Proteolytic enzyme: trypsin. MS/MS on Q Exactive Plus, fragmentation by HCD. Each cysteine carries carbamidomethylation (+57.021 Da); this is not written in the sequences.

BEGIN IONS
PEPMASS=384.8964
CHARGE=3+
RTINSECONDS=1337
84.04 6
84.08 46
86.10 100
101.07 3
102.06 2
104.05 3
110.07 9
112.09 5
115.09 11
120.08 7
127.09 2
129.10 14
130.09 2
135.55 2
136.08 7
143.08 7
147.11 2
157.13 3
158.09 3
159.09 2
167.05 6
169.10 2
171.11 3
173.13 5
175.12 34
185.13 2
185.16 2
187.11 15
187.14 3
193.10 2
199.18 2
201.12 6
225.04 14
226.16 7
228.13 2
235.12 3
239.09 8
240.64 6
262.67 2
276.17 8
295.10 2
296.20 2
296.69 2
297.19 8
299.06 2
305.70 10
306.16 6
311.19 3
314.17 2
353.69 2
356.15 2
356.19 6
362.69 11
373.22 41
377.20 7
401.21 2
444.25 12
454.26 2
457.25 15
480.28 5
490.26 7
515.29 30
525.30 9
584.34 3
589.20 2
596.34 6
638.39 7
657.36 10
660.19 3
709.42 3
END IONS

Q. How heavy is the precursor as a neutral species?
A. Take the m/z, subtract 1.00728, multiply what remains by 3, and you get 1151.667 Da.

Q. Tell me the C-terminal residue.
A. Arginine, symbol R.

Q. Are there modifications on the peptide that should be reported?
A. Modifications to report: none.

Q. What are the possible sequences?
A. PKIDLAAAPTR, probability 98%

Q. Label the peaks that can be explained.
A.
* 175.12 = y1
* 276.17 = y2
* 373.22 = y3
* 187.11 = y3^2
* 444.25 = y4
* 515.29 = y5
* 226.16 = b2
* 454.26 = b4
* 638.39 = b6
* 709.42 = b7
* 158.09 = y1-17
* 356.19 = y3-17
* 311.19 = b6-17^2
* 115.09 = internal AA-28
* 143.08 = internal AA
* 157.13 = internal LA-28
* 169.10 = internal AP
* 185.13 = internal LA
* 84.08 = imm(K-17)
* 86.10 = imm(L/I)
* 112.09 = imm(R-17)
Likely also present: ISLPNAR [z=2] - b2 201.12, y4 457.25, b5 525.30, b6 596.34, y6 657.36